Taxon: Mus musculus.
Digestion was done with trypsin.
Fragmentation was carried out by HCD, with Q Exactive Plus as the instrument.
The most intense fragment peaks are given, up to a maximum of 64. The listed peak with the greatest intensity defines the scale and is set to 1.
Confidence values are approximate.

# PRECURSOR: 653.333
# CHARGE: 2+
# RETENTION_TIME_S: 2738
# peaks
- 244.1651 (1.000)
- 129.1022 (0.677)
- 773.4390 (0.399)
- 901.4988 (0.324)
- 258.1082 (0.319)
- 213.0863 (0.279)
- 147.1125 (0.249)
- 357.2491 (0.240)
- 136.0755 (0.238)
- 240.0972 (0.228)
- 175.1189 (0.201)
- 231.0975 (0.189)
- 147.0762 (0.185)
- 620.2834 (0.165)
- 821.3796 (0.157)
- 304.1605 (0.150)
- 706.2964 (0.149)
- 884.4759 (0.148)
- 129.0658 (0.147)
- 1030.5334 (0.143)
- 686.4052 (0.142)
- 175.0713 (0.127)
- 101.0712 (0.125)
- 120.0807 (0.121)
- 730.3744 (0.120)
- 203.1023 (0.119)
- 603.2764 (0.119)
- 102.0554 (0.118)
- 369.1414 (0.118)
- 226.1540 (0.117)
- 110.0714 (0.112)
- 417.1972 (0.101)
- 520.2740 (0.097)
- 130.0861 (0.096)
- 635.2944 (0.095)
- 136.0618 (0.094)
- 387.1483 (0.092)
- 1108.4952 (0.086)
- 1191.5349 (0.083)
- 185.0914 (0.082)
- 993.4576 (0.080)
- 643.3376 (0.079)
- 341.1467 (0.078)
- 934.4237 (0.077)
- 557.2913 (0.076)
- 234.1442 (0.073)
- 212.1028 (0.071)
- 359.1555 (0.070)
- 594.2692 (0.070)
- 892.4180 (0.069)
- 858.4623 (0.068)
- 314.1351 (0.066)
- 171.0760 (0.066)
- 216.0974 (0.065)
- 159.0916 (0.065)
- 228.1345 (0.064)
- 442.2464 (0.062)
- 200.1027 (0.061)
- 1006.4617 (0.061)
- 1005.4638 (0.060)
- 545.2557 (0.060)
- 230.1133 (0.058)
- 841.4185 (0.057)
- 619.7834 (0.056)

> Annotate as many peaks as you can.
147.11: y1 +K
244.17: y2 +P
357.25: y3 +L
686.41: y6 +SEI
773.44: y7 +S
901.50: y8 +Q
1030.53: y9 +E
175.07: b2 +SS
129.10: y1-H2O
130.09: y1-NH3
226.15: y2-H2O
884.48: y8-NH3
442.25: y8-H2O++
557.29: y10-H2O++
258.11: b3-H2O
387.15: b4-H2O
147.08: a2
341.15: int. TEQ-H2O
359.16: int. TEQ
417.20: int. SSEI
101.07: Imm-Q
102.06: Imm-E

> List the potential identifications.
- SSTEQSSEILPK | secure, 99%

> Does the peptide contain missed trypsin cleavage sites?
No missed cleavages.

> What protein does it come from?
Rab proteins geranylgeranyltransferase component A 1 (Chm, Q9QXG2), residues 203 to 214.

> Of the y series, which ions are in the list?
y1, y2, y3, y6, y7, y8 and y9.

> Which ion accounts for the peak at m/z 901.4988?
m/z 901.4988, ion y8, the last 8 residues (QSSEILPK), charge 1+.